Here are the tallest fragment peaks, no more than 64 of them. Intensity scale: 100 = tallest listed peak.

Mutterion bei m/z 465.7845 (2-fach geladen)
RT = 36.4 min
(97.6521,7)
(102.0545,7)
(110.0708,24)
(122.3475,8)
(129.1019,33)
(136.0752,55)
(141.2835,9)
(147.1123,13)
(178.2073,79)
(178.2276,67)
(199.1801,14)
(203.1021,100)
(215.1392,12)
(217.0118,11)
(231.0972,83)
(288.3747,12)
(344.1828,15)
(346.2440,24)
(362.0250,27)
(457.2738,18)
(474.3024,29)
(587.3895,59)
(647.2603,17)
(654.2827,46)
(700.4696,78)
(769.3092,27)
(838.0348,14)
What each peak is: [(203.1021, "a2"), (231.0972, "b2"), (700.4696, "y6"), (587.3895, "y5"), (129.1019, "y1-H2O"), (474.3024, "y4"), (346.2440, "y3"), (344.1828, "b3"), (147.1123, "y1"), (102.0545, "imm(E)")]
Peptide: TELIQKAK, 99%
Modified residues: none; Elemental formula: C41H75N11O13; Calculated monoisotopic mass: 929.5546 Da; Explained intensity: 50%; Backbone bonds with an ion: 5 of 7; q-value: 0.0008; Protein: 14-3-3 protein theta (YWHAQ, P27348); Residues: 4-11; Neutral mass: 929.554 Da; Residues whose order the peaks leave open: T1-E2, K6-A7

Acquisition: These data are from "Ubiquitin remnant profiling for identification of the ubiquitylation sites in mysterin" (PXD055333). Source organism: Homo sapiens. Proteins were proteolysed with trypsin. The instrument in this experiment was Orbitrap Fusion Lumos; ions were fragmented by HCD.